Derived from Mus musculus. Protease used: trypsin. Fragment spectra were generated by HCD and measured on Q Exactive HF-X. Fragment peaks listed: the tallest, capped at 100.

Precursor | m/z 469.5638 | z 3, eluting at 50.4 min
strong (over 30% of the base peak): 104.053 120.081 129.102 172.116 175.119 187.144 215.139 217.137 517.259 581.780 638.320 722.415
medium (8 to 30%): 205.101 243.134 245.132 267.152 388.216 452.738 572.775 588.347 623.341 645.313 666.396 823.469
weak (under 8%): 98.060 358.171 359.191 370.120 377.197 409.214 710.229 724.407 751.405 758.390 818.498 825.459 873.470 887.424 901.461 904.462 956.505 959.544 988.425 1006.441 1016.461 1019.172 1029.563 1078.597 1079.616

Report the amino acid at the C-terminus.
R, that is, arginine.

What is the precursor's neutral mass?
With 1.00728 as the proton mass, (m/z − 1.00728) × 3 = 1405.670 Da.

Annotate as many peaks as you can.
175.119: y1 +R | 267.152: y4++ +AMR | 388.216: y6++ +LE | 904.462: y7 +E | 452.738: y7++ | 517.259: y8++ +E | 581.780: y9++ +E | 638.320: y10++ +L | 245.132: b2 +ML | 645.313: y5-NH3 | 572.775: y9-H2O++ | 217.137: a2 | 215.139: int. LE-CO | 243.134: int. LE | 104.053: immonium M

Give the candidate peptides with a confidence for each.
1. MLEEELEAMRR (confidence 99%)